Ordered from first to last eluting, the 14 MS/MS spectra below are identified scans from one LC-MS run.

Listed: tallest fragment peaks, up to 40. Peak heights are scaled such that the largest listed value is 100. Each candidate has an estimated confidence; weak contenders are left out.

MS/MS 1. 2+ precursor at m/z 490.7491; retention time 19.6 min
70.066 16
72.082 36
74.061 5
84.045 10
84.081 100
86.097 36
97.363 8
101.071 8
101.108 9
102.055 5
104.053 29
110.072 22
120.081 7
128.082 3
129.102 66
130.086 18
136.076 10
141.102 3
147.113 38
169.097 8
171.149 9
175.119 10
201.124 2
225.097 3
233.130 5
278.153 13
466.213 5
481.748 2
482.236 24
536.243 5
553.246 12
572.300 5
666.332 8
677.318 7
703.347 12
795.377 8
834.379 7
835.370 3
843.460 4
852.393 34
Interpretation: KGEISGMMK, probability 0.99
PTMs: none | Error: +0.6 ppm | Matched intensity: 74% | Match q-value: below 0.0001 | Species: Paracoccus denitrificans | Order not fixed by the main ion series: none
Annotation:
84.045	imm. E-H2O
84.081	imm. K-NH3
86.097	imm. L/I
101.108	a1
102.055	imm. E
104.053	imm. M
129.102	y1-H2O
130.086	y1-NH3
147.113	y1
169.097	b2-NH3
201.124	internal-IS
225.097	y4-NH3^2
278.153	y2
466.213	y4
481.748	parent-H2O^2
482.236	parent-NH3^2
553.246	y5
572.300	b6
666.332	y6
703.347	b7
795.377	y7
834.379	b8
835.370	y8-NH3
852.393	y8

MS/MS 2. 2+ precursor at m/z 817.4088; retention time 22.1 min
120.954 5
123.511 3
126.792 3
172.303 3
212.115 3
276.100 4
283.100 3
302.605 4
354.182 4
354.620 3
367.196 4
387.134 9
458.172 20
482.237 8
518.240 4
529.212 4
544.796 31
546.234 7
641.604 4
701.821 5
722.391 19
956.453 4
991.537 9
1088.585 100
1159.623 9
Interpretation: QAGM(ox)AAPPATPPANPAR, probability 0.90
PTMs: oxidation on M4 | Error: -0.7 ppm | Matched intensity: 83% | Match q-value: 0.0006 | Species: Paracoccus denitrificans | Order not fixed by the main ion series: Q1-A5, P8-T10, P11-R17
Annotation:
276.100	internal-AGM(ox)
367.196	internal-PPAT
387.134	b4-NH3
458.172	b5-NH3
482.237	b6-CH4SO
518.240	a6
529.212	b6-NH3
544.796	y11^2
546.234	b6
722.391	y7
991.537	y10
1088.585	y11
1159.623	y12

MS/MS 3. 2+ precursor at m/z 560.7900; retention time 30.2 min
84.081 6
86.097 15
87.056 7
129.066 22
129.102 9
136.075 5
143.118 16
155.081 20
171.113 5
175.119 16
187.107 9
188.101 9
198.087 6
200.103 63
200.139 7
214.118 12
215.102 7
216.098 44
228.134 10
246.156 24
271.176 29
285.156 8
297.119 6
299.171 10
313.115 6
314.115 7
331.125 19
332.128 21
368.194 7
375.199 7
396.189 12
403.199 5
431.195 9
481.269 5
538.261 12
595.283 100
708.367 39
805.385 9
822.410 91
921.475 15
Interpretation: AGAVNLGYEAR, probability 0.99
PTMs: none | Error: -1.6 ppm | Matched intensity: 74% | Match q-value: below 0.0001 | Species: Paracoccus denitrificans | Order not fixed by the main ion series: A1-G2
Annotation:
86.097	imm. L/I
87.056	imm. N
129.066	b2
136.075	imm. Y
143.118	internal-AV-CO
171.113	internal-AV
175.119	y1
200.103	b3
200.139	internal-NL-CO
214.118	internal-VN
228.134	internal-NL
246.156	y2
271.176	a4
285.156	internal-AVN
299.171	b4
375.199	y3
396.189	b5-NH3
403.199	y7-NH3^2
538.261	y4
595.283	y5
708.367	y6
805.385	y7-NH3
822.410	y7
921.475	y8

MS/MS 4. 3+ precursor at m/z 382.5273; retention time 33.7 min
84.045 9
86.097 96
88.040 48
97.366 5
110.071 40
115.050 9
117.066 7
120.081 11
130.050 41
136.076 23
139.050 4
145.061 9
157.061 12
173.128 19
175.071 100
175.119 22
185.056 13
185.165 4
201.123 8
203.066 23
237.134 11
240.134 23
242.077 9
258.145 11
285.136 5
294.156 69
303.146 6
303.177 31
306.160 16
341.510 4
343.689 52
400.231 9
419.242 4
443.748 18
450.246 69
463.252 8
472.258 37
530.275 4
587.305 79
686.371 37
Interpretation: DSGSIVHFGAR, probability 0.99
PTMs: none | Error: -2.1 ppm | Matched intensity: 86% | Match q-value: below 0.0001 | Species: Paracoccus denitrificans | Order not fixed by the main ion series: D1-S2, G9-A10
Annotation:
86.097	imm. L/I
88.040	a1
110.071	imm. H
117.066	internal-SG-CO
120.081	imm. F
145.061	internal-SG
173.128	internal-SI-CO
175.071	a2
175.119	y1
185.056	b2-H2O
201.123	internal-SI
203.066	b2
237.134	internal-VH
240.134	internal-GSI-H2O
242.077	b3-H2O
258.145	internal-GSI
285.136	internal-HF
294.156	y5^2
303.177	y3
343.689	y6^2
400.231	y7^2
443.748	y8^2
450.246	y4
463.252	y9-H2O^2
472.258	y9^2
587.305	y5
686.371	y6

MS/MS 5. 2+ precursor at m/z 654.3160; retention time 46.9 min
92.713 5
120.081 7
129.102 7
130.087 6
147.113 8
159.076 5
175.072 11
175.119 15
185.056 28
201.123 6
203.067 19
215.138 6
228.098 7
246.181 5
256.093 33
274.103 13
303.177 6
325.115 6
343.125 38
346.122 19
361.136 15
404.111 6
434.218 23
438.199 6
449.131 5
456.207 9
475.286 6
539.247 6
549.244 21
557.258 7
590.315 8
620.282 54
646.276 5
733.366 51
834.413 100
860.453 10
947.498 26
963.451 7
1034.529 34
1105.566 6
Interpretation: DSASLTLADMQR, probability 0.99
PTMs: none | Error: -1.0 ppm | Matched intensity: 80% | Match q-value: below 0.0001 | Species: Paracoccus denitrificans | Order not fixed by the main ion series: D1-S2
Annotation:
159.076	internal-SA
175.072	a2
175.119	y1
185.056	b2-H2O
201.123	internal-SL
203.067	b2
215.138	internal-LT
256.093	b3-H2O
274.103	b3
303.177	y2
343.125	b4-H2O
361.136	b4
434.218	y3
456.207	b5-H2O
549.244	y4
557.258	b6-H2O
620.282	y5
733.366	y6
834.413	y7
947.498	y8
1034.529	y9
1105.566	y10

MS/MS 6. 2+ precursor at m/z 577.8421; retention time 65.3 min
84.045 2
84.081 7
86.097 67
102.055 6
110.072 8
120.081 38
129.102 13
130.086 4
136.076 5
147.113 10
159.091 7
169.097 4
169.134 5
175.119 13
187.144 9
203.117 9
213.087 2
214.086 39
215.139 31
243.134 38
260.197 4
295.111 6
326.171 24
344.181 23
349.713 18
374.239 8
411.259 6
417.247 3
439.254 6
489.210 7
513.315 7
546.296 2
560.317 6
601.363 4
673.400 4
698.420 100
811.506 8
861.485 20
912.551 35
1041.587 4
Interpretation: LETLPAIIER, probability 0.99
PTMs: none | Error: -0.9 ppm | Matched intensity: 63% | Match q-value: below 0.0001 | Species: Paracoccus denitrificans | Order not fixed by the main ion series: A6-I7, I8-E9
Annotation:
84.045	imm. E-H2O
86.097	imm. L/I
102.055	imm. E
169.097	internal-PA
175.119	y1
215.139	a2
243.134	b2
326.171	b3-H2O
344.181	b3
349.713	y6^2
417.247	y3
439.254	b4-H2O
601.363	y5
698.420	y6
811.506	y7
912.551	y8
1041.587	y9
Looks chimeric with: FM(ox)STLWNLK, 2+, precursor 578.30. Ions: y1 147.113, y2 260.197, b2 295.111, y3 374.239, y4 560.317, y5 673.400, y7 861.485

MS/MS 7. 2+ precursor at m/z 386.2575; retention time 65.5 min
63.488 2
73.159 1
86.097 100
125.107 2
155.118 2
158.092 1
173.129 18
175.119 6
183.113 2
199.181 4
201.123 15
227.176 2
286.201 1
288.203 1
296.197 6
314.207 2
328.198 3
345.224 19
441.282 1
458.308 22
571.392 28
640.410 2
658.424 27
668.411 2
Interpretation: LSLLGLR, probability 0.99
PTMs: none | Error: -1.3 ppm | Matched intensity: 97% | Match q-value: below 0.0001 | Species: Paracoccus denitrificans | Order not fixed by the main ion series: none
Annotation:
86.097	imm. L/I
158.092	y1-NH3
173.129	a2
175.119	y1
183.113	b2-H2O
199.181	internal-LL-CO
201.123	b2
227.176	internal-LL
286.201	y5^2
288.203	y2
296.197	b3-H2O
314.207	b3
328.198	y3-NH3
345.224	y3
441.282	y4-NH3
458.308	y4
571.392	y5
640.410	y6-H2O
658.424	y6

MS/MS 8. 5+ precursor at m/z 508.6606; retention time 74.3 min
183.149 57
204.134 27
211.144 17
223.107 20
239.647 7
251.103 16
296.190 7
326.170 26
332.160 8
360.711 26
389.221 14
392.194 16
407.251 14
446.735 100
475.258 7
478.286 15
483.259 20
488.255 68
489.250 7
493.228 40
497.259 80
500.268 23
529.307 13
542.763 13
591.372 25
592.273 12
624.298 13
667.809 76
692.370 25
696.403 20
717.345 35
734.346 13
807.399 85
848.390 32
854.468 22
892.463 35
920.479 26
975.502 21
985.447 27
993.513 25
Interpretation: RLHALEGDTIVSYVHNAAAEGMGK, probability 0.99
PTMs: none | Error: +0.7 ppm | Matched intensity: 69% | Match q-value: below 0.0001 | Species: Paracoccus denitrificans | Order not fixed by the main ion series: R1-H3, A19-E20, G21-M22, G23-K24
Annotation:
204.134	y2
223.107	internal-SY-CO
239.647	b4^2
251.103	internal-SY
296.190	b5^2
332.160	y7^2
360.711	b6^2
389.221	b7^2
392.194	y4
407.251	b3
446.735	b8^2
478.286	b4
488.255	b9-H2O^2
493.228	y10^2
497.259	b9^2
542.763	y11^2
591.372	b5
592.273	y6
624.298	y12^2
667.809	y13^2
717.345	y14^2
734.346	y8
848.390	y9
892.463	b8
975.502	b9-H2O
985.447	y10
993.513	b9

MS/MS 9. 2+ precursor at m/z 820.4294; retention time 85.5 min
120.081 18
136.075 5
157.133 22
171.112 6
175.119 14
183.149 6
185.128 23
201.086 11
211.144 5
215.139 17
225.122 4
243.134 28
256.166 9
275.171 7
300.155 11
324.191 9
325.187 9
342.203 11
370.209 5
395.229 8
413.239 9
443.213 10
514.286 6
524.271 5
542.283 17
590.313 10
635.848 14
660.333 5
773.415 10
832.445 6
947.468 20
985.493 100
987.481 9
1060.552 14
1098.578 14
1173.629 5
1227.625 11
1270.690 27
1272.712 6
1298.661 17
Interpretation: ELVAEIPDIAEAVDR, probability 0.99
PTMs: none | Error: -1.4 ppm | Matched intensity: 68% | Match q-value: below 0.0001 | Species: Paracoccus denitrificans | Order not fixed by the main ion series: E1-L2, P7-D8, A10-D14
Annotation:
157.133	internal-IA-CO
171.112	internal-VA
175.119	y1
183.149	internal-IP-CO
185.128	internal-IA
201.086	internal-AE
211.144	internal-IP
215.139	a2
225.122	b2-H2O
243.134	b2
300.155	internal-VAE
324.191	b3-H2O
342.203	b3
395.229	b4-H2O
413.239	b4
514.286	a5
524.271	b5-H2O
542.283	b5
660.333	y6
773.415	y7
985.493	y9
1098.578	y10
1227.625	y11
1298.661	y12

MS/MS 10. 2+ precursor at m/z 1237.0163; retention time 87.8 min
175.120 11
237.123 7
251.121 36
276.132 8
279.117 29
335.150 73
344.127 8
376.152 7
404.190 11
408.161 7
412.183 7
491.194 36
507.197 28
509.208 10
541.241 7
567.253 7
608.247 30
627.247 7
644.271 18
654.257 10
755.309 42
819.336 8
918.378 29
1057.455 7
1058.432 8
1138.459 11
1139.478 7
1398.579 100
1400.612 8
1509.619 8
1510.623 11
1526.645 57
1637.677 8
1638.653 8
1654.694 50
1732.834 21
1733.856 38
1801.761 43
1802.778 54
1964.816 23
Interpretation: FMETYFQQYPGYYFTGDGCR, probability 0.90
Species: Paracoccus denitrificans
Annotation:
175.120	y1
251.121	a2
276.132	internal-FQ
279.117	b2
335.150	y3
404.190	internal-FQQ
408.161	b3
491.194	b4-H2O
507.197	y5
509.208	b4
567.253	internal-YFQQ
608.247	y6
654.257	b5-H2O
755.309	y7
819.336	b6
918.378	y8
1057.455	b8-H2O
1058.432	b8-NH3
1138.459	y10
1398.579	y12
1509.619	y13-NH3
1510.623	y13-NH3 iso1
1526.645	y13
1637.677	y14-NH3
1654.694	y14
1801.761	y15
1802.778	y15 iso1
1964.816	y16

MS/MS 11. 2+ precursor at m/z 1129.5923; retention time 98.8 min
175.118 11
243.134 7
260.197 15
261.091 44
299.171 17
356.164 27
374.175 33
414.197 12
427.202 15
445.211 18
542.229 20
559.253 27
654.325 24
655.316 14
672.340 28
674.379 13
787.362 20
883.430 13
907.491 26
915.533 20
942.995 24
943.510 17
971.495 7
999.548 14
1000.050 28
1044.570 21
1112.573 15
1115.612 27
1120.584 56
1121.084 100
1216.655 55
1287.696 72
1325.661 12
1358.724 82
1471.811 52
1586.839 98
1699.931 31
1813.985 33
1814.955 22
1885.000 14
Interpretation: EMLANIDLAATAEQLREELK, probability 0.99
PTMs: none | Error: +3.4 ppm | Matched intensity: 94% | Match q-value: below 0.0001 | Species: Paracoccus denitrificans | Order not fixed by the main ion series: E1-M2, Q14-L15, R16-E18, L19-K20
Annotation:
243.134	internal-EL
260.197	y2
261.091	b2
299.171	internal-LAN
356.164	b3-H2O
374.175	b3
414.197	internal-ANID
427.202	b4-H2O
445.211	b4
542.229	b5-NH3
559.253	b5
654.325	b6-H2O
655.316	b6-NH3
672.340	b6
674.379	y5
787.362	b7
883.430	b8-NH3
907.491	y16^2
915.533	y7
942.995	y17^2
971.495	b9
999.548	y18^2
1000.050	y18^2 iso1
1044.570	y8
1115.612	y9
1120.584	parent-H2O^2
1121.084	parent-NH3^2
1216.655	y10
1287.696	y11
1325.661	b13-H2O
1358.724	y12
1471.811	y13
1586.839	y14
1699.931	y15
1813.985	y16
1885.000	y17

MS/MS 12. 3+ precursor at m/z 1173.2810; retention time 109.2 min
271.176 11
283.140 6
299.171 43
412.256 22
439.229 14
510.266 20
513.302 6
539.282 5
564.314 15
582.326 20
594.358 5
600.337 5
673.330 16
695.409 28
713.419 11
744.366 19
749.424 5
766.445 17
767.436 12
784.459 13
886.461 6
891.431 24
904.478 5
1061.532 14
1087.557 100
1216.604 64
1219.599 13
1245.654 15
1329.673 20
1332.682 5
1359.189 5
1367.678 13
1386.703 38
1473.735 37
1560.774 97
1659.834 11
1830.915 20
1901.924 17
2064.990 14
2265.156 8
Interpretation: NALLTSIAPTGTISLYAGNVSSGIEPVFAYAYTR, probability 0.99
PTMs: none | Error: +2.0 ppm | Matched intensity: 87% | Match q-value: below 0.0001 | Species: Paracoccus denitrificans | Order not fixed by the main ion series: N1-L3, P9-L15, G18-N19, P26-V27, Y32-R34
Annotation:
271.176	a3
299.171	b3
412.256	b4
439.229	y3
510.266	y4
513.302	b5
582.326	b6-H2O
600.337	b6
673.330	y5
695.409	b7-H2O
713.419	b7
744.366	y6
766.445	b8-H2O
767.436	b8-NH3
784.459	b8
891.431	y7
1087.557	y9
1216.604	y10
1329.673	y11
1359.189	y26-NH3^2
1367.678	y26^2
1386.703	y12
1473.735	y13
1560.774	y14
1659.834	y15
1830.915	y17
1901.924	y18
2064.990	y19

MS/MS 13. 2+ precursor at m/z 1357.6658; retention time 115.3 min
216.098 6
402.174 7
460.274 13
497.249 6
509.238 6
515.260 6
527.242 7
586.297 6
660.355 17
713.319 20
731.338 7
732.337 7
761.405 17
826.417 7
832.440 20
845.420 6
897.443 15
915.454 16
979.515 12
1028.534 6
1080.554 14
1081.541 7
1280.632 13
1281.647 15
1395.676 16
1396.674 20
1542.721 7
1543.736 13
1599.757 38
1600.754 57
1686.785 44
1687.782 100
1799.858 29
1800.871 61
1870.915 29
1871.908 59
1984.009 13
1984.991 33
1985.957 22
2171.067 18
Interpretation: ESISQWLALSGFDAETFATAEEALK, probability 0.99
PTMs: none | Error: +1.8 ppm | Matched intensity: 73% | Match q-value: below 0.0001 | Species: Paracoccus denitrificans | Order not fixed by the main ion series: E1-W6, A14-E15, A20-E21, E22-K25
Annotation:
216.098	internal-SQ
402.174	internal-SQW
460.274	y4
515.260	internal-ISQW
527.242	b5-H2O
660.355	y6
713.319	b6-H2O
731.338	b6
761.405	y7
826.417	b7-H2O
832.440	y8
897.443	b8-H2O
915.454	b8
979.515	y9
1028.534	b9
1080.554	y10
1280.632	y12
1281.647	y12 iso1
1395.676	y13
1396.674	y13 iso1
1542.721	y14
1599.757	y15
1600.754	y15 iso1
1686.785	y16
1799.858	y17
1800.871	y17 iso1
1870.915	y18
1871.908	y18 iso1
1984.009	y19

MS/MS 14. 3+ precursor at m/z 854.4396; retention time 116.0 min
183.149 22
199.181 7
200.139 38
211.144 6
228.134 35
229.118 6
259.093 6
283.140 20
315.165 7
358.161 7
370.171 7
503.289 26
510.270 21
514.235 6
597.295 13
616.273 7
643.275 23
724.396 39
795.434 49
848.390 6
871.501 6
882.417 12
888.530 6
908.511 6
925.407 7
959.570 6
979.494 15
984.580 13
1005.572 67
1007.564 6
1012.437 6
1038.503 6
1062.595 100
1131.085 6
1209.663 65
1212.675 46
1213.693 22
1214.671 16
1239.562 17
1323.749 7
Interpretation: NISPANPGMVEEIFGPIATLSTFR, probability 0.99
PTMs: none | Error: -1.0 ppm | Matched intensity: 76% | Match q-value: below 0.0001 | Species: Paracoccus denitrificans | Order not fixed by the main ion series: N1-I2, P4-N6, P7-M9, V10-E12, T19-L20, S21-R24
Annotation:
183.149	internal-PI-CO
200.139	a2
211.144	internal-PI
228.134	b2
229.118	internal-VE
259.093	internal-EE
283.140	internal-PAN
315.165	b3
358.161	internal-VEE
370.171	internal-SPAN
503.289	y9^2
510.270	y4
514.235	internal-PGMVE
597.295	b6
643.275	internal-PGMVEE
724.396	y6
795.434	y7
882.417	b9
908.511	y8
1005.572	y9
1062.595	y10
1209.663	y11
1239.562	b12

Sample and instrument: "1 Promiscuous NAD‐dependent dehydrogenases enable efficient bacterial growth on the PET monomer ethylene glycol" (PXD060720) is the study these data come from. The analysed material came from Paracoccus denitrificans SD1. Sample conditions: material: cells. Digestion was done with trypsin. Recorded with HCD fragmentation (instrument: Orbitrap Exploris 480).